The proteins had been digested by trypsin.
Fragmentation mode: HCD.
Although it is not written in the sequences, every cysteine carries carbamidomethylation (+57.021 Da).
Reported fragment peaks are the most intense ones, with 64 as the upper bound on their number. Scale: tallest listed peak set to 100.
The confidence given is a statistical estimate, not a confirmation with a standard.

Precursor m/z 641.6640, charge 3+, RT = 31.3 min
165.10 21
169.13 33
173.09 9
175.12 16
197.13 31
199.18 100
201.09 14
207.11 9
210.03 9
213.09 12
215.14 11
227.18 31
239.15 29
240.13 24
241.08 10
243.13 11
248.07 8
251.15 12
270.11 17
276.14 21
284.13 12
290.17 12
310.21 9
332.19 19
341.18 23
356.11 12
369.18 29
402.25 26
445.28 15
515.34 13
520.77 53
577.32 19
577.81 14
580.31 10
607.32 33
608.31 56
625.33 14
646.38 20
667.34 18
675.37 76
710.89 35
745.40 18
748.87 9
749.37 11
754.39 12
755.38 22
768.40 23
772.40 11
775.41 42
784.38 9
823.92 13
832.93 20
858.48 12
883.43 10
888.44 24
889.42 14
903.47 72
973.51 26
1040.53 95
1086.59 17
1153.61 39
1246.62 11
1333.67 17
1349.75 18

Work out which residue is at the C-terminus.
K = lysine.

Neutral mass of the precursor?
Mass (neutral) 1921.970 Da, computed as (m/z − 1.00728) × 3.

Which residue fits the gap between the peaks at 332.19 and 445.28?
The residue mass of leucine or isoleucine (L/I) is 113.08, which matches the gap of 113.09.

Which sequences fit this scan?
1) IIEAYSCIDLHYIGQK, 99%

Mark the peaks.
a2 at 199.18, b2 at 227.18, y3 at 332.19, y4 at 445.28, y6 at 745.40, y12++ at 748.87, y12++ M+1 at 749.37, y13++ at 784.38, y7 at 858.48, y8 at 973.51, y9 at 1086.59, y10 at 1246.62, y11 at 1333.67
Probably mixed in: QKPDGVFQEDAPVIHQEMIGGLR, charge 4, m/z 641.83; its peaks: y1 at 175.12, y4 at 402.25, b6 at 625.33, y6 at 646.38, b7 at 772.40, y7 at 775.41, y8 at 903.47, y9 at 1040.53, y10 at 1153.61